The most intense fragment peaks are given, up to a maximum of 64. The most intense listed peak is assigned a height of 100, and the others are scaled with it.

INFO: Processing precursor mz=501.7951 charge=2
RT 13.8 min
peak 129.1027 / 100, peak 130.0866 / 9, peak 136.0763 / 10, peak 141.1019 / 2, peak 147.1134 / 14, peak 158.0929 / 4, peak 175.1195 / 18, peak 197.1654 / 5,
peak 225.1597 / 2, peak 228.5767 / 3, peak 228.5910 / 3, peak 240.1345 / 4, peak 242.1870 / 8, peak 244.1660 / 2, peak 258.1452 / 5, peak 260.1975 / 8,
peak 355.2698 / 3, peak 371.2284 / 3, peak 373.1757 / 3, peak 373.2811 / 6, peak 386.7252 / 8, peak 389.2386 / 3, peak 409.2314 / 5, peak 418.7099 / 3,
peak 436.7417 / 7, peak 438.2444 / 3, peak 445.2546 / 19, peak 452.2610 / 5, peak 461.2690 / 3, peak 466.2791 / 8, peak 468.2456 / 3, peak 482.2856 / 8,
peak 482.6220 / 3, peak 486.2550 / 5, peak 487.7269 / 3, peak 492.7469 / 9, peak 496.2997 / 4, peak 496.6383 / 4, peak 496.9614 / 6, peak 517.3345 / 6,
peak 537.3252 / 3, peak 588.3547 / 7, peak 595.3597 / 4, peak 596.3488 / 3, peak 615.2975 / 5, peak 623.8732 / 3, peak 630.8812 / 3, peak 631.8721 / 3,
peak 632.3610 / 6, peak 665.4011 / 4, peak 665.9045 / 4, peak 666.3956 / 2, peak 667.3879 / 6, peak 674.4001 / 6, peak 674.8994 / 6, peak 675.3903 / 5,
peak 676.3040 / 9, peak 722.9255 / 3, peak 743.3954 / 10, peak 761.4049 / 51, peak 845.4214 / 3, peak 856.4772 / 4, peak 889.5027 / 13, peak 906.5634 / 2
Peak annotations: 147.1134: y1 | 389.2386: y3 | 517.3345: y4 | 632.3610: y5 | 761.4049: y6 | 889.5027: y7 | 445.2546: y7^2 | 242.1870: b2 | 371.2284: b3 | 486.2550: b4 | 856.4772: b7 | 129.1027: y1-H2O | 130.0866: y1-NH3 | 258.1452: y2-H2O | 743.3954: y6-H2O | 436.7417: y7-NH3^2 | 225.1597: b2-NH3 | 468.2456: b4-H2O | 596.3488: b5-H2O
Leading candidate: LKEDKLEK, favoured; IKEDKLEK, outside chance
I/L variants: identical fragment masses.

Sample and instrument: The sample under study is from Homo sapiens. The study characterises the protein content of stress granules in a neural human cell model carrying wild-type FUS or the ALS-linked FUS P525L mutant. Stress granules induced by arsenite were immunoprecipitated through GFP-tagged G3BP1, with beads-only controls, in triplicate. Recorded for this sample: material: stress granule immunoprecipitate; genotype: FUS wild type; treatment: anti-GFP pull-down (GFP-G3BP1); stress: sodium arsenite 0.5 mM. The sample was digested using trypsin. Acquisition: HCD on Orbitrap Exploris 480.